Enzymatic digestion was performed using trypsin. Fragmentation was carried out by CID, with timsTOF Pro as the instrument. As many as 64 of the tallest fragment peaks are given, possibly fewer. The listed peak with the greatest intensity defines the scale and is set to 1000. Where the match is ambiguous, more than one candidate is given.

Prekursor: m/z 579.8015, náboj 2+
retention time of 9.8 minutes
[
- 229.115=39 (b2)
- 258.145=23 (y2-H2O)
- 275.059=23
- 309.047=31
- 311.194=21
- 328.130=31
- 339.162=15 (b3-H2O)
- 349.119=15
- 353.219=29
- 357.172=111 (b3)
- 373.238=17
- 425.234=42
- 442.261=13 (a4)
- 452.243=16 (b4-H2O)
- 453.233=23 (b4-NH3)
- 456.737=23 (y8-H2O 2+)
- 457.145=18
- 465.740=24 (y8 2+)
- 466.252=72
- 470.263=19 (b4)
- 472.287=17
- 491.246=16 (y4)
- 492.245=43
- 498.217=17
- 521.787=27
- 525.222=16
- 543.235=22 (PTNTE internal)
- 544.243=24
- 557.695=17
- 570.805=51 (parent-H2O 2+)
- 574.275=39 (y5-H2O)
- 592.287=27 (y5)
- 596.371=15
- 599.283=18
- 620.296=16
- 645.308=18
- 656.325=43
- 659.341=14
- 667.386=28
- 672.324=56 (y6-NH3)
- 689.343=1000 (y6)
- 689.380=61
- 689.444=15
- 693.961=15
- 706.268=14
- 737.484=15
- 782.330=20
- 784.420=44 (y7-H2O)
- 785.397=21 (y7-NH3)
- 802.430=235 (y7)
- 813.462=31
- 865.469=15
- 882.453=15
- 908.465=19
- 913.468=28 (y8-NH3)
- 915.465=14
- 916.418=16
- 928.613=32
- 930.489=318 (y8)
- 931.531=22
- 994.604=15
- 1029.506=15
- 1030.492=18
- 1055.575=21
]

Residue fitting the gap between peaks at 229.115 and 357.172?
The spacing of 128.057 matches glutamine (Q), whose residue mass is 128.059.

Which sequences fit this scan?
N(+0.98)IQLPTNTEK (95%)

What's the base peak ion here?
At m/z 689.343 the ion is y6, which denotes the last 6 residues (PTNTEK), charge 1+.

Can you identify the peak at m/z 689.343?
Ion: y6. m/z: 689.343. Corresponds to the last 6 residues (PTNTEK), charge 1+.

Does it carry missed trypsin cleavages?
It has none.

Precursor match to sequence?
The m/z calculates to 579.8037, so the error is -3.8 ppm.